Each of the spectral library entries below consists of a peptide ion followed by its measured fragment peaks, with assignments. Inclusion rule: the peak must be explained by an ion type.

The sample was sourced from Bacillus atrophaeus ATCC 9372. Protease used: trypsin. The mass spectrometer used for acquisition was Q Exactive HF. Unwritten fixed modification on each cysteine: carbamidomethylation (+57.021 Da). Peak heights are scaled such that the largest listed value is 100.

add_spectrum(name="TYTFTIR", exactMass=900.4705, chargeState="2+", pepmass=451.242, peaks={74.061: (15.76, "a1"), 86.097: (4.03, "immonium L/I"), 120.081: (1.49, "immonium F"), 136.075: (19.89, "immonium Y"), 158.092: (1.44, "y1-NH3"), 175.118: (11.07, "y1"), 215.137: (2.13, "TI internal"), 221.127: (4.43, "TF-CO internal"), 237.123: (100.00, "a2"), 249.121: (2.12, "TF internal"), 265.118: (13.68, "b2"), 271.176: (3.16, "y2-NH3"), 288.202: (3.47, "y2"), 310.181: (2.02, "y5-H2O^2"), 332.160: (1.50, "TFT-H2O internal"), 348.152: (1.66, "b3-H2O"), 350.170: (1.84, "TFT internal"), 372.222: (2.66, "y3-NH3"), 389.249: (11.69, "y3"), 391.712: (3.08, "y6-H2O^2"), 442.234: (2.05, "precursor-H2O^2"), 536.318: (17.74, "y4"), 619.354: (2.39, "y5-H2O"), 620.342: (1.52, "y5-NH3"), 637.366: (59.72, "y5"), 782.417: (1.76, "y6-H2O"), 800.429: (1.77, "y6")})
Conf.: firm